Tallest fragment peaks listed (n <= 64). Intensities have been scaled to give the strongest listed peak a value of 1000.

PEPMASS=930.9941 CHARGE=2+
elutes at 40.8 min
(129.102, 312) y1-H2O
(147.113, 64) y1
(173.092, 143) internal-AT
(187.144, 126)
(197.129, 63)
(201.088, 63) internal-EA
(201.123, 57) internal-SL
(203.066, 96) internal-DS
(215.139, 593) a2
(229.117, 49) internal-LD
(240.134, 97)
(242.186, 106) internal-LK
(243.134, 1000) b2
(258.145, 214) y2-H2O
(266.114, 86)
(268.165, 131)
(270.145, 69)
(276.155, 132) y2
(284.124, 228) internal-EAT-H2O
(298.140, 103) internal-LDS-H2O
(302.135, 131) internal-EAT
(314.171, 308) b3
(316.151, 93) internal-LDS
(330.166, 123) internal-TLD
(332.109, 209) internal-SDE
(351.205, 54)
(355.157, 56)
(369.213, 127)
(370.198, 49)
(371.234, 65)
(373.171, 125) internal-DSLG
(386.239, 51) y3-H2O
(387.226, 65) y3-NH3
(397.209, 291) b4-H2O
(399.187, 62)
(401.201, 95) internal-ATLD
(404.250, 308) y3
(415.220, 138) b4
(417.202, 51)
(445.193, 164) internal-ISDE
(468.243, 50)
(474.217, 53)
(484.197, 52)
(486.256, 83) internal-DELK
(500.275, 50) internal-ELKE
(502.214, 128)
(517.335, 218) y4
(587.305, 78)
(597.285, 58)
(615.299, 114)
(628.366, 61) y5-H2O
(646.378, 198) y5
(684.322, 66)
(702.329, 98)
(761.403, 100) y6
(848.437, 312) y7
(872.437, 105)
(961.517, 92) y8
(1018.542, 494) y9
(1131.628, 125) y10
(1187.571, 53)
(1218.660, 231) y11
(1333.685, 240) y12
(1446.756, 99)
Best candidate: IEATLDSLGISDELKEK
Estimated probability: 0.99
Calculated mass: 1859.9728 Da | Explained intensity: 79% | Cleavages seen: 15 of 16 | Measured neutral mass: 1859.974 Da

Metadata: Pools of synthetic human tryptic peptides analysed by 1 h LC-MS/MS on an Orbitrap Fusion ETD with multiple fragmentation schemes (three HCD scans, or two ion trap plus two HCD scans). Recorded for this sample: run type: standard. Fragmented by HCD. The sample consists of synthetic peptides.